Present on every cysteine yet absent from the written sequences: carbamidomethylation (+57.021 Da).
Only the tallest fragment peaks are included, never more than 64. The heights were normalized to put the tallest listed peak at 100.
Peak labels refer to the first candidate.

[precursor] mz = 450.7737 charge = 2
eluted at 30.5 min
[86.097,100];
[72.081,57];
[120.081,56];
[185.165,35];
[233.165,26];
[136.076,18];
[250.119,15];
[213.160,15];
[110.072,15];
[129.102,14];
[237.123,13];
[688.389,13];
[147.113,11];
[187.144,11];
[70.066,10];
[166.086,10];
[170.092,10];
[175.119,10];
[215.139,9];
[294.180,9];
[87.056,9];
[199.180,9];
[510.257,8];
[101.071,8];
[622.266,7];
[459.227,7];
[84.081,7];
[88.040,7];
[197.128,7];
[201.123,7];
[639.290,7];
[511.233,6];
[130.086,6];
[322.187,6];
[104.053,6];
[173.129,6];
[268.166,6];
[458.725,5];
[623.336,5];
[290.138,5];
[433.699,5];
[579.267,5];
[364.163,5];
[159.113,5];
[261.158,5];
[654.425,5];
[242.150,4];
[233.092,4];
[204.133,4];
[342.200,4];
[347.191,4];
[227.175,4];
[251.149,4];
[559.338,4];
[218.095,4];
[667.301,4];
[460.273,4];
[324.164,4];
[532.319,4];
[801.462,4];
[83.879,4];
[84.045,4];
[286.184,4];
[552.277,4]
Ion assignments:
147.113,y1 +K
347.191,y3 +AE
460.273,y4 +L
559.338,y5 +V
688.389,y6 +E
801.462,y7 +L
213.160,b2 +VL
342.200,b3 +E
129.102,y1-18
130.086,y1-17
185.165,a2
72.081,imm V
84.045,imm E-18
84.081,imm K-17
86.097,imm L/I
Suggested sequence: VLEVLAEK (almost certain)
PTMs: none
Elemental formula: C41H73N9O13
Calculated mass: 899.5328 Da
Bonds covered: 6 of 7
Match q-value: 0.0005
Protein match: Uncharacterized protein (PSYICH_LOCUS3538, A0A9P0G9Z9)
Protein's organism: Psylliodes chrysocephalus
Observed mass: 899.533 Da

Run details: Sample origin: Psylliodes chrysocephalus. Experimental condition: material: whole body, adult females (pool of 4). The proteins had been digested by trypsin. The instrument was Q Exactive, and the fragmentation method was HCD.